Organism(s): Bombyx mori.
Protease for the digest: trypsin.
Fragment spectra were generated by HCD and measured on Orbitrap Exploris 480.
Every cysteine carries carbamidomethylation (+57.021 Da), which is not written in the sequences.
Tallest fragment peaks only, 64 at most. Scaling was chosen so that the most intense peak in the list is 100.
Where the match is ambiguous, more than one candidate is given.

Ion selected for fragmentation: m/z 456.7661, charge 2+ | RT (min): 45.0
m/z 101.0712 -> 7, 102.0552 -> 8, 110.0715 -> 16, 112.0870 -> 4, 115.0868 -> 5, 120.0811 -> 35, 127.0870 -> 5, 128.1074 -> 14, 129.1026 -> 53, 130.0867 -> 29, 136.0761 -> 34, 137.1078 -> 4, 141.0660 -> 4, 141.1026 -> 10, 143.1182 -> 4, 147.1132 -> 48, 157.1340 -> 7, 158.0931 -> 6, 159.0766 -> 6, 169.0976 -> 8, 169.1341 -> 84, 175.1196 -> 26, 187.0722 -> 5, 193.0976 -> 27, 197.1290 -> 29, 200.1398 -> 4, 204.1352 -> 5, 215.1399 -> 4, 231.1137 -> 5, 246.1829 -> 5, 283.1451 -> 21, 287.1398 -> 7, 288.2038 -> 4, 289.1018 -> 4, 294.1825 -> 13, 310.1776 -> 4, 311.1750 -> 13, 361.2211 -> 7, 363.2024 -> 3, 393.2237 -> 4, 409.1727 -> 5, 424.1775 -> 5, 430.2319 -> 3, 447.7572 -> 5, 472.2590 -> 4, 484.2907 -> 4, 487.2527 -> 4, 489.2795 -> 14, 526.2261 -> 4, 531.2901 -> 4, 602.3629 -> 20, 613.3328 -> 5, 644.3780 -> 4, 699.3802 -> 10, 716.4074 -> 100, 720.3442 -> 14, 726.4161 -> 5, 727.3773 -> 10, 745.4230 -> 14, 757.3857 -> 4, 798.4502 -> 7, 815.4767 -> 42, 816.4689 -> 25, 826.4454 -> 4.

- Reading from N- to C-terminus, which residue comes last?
  Arginine [R].

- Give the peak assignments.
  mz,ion
175.1196,y1 +R
361.2211,y3 +SV
489.2795,y4 +Q
602.3629,y5 +L
716.4074,y6 +N
815.4767,y7 +V
197.1290,b2 +PV
311.1750,b3 +N
158.0931,y1-NH3
699.3802,y6-NH3
798.4502,y7-NH3
169.1341,a2
101.0712,Q immonium
112.0870,R-NH3 immonium

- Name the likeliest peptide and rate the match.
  {"PVNLQSVR": "high"}

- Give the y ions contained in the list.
  y1, y3, y4, y5, y6 and y7.

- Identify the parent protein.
  COP9 signalosome complex subunit 4 (A0A8R2R4I3), residues 2 to 9.

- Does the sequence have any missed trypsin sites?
  No, none.